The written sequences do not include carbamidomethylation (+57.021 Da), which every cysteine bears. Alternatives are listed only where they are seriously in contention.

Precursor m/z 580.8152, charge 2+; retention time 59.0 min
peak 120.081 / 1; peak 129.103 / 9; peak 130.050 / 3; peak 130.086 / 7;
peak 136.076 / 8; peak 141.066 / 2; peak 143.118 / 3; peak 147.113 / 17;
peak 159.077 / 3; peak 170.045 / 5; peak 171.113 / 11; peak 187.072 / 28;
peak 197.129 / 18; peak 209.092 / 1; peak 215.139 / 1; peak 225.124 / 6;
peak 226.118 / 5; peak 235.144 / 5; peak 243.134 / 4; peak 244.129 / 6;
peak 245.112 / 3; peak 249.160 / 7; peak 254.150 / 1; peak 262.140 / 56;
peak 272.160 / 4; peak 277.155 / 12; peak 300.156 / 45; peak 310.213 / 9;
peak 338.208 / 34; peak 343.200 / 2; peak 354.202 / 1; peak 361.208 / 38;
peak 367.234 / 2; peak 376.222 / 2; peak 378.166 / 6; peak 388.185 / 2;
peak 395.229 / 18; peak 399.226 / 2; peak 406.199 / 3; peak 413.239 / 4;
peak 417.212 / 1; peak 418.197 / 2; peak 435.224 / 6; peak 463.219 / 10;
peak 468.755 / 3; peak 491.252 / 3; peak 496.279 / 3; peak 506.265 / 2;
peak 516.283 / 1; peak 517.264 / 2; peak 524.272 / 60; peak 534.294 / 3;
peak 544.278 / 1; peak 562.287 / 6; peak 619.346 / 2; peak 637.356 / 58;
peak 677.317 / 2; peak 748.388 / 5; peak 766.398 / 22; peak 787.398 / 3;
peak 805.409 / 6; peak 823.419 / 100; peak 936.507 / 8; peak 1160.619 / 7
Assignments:
147.113  y1
262.140  y2
361.208  y3
766.398  y6
823.419  y7
936.507  y8
468.755  y8++
225.124  b2
338.208  b3
395.229  b4
524.272  b5
637.356  b6
129.103  y1-H2O
130.086  y1-NH3
244.129  y2-H2O
245.112  y2-NH3
343.200  y3-H2O
748.388  y6-H2O
805.409  y7-H2O
506.265  b5-H2O
619.346  b6-H2O
197.129  a2
310.213  a3
367.234  a4
496.279  a5
1160.619  precursor
143.118  internal LG-CO
159.077  internal GE-CO
171.113  internal LG
187.072  internal GE
215.139  internal EL-CO
243.134  internal EL
249.160  internal LY-CO
277.155  internal LY
300.156  internal LGE
376.222  internal LYV
378.166  internal YVD
388.185  internal ELY-H2O
406.199  internal ELY
413.239  internal LLGE
463.219  internal GELY
491.252  internal LYVD
136.076  imm(Y)
Hits:
1. (-17.03)-QLLGELYVDK, 99%
PTMs: cyclisation to pyroglutamate on the N-terminus | Intensity explained: 92% | Bond coverage: 8 of 9 | Species: Homo sapiens | Measured neutral mass: 1159.616 Da

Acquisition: Sample source (organism): Homo sapiens. The proteins were cleaved with trypsin. The fragments were produced by HCD.